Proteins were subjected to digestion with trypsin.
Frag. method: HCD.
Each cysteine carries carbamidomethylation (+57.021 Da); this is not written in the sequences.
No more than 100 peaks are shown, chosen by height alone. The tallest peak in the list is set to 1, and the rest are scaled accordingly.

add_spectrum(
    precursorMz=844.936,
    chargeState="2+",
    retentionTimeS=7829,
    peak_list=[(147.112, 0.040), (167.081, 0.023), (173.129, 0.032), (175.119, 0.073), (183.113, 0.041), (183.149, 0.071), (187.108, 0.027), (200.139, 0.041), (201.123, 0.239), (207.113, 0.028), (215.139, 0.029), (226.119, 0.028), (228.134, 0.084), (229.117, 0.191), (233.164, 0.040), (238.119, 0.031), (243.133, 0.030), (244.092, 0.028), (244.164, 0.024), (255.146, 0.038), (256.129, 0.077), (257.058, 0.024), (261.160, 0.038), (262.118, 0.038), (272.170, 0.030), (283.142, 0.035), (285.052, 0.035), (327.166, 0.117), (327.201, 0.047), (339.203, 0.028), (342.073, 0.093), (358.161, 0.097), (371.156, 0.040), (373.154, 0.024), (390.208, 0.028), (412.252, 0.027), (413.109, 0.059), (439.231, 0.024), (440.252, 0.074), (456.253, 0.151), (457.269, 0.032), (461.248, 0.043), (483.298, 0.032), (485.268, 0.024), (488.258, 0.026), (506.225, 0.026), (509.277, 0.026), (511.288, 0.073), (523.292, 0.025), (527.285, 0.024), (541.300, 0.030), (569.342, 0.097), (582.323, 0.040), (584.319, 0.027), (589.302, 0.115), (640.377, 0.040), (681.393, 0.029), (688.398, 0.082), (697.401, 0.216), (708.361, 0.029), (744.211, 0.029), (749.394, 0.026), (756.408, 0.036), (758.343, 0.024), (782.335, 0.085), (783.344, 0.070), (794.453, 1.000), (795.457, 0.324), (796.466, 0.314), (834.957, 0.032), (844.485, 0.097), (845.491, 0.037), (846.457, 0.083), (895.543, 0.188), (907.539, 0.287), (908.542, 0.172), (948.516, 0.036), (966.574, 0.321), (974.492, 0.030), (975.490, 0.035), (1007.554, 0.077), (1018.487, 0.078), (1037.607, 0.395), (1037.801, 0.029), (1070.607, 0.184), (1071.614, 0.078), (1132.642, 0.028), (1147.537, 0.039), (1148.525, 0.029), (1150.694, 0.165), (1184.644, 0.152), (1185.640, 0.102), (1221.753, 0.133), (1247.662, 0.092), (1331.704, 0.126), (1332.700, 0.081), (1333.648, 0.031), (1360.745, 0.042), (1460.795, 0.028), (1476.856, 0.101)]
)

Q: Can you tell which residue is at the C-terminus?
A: R = arginine.

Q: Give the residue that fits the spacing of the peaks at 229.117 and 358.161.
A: Delta = 129.044; match: glutamate (E) (residue mass 129.043).

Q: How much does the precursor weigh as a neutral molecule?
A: Neutral mass = 2 × (m/z − 1.00728) = 1687.857 Da.

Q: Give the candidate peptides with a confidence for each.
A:
1. DLEFNYLPIQPSPR, 99%

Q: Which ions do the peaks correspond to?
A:
y7	794.453
y7 isotope	795.457
y7 2nd isotope	796.466
y8	907.539
a2	201.123
y6	697.401
b2	229.117
y9	1070.607
y8 isotope	908.542
y10	1184.644
y4	456.253
y11	1331.704
y10 isotope	1185.640
b3	358.161
b6	782.335
y11 isotope	1332.700
y9 isotope	1071.614
y1	175.119
b6 isotope	783.344
y2-NH3	255.146
FN internal	262.118
y2	272.170
LE internal	243.133
LE-CO internal	215.139
QP internal	226.119
PIQ internal	339.203
y5	584.319
y4-NH3	439.231
y9-NH3(2+)	527.285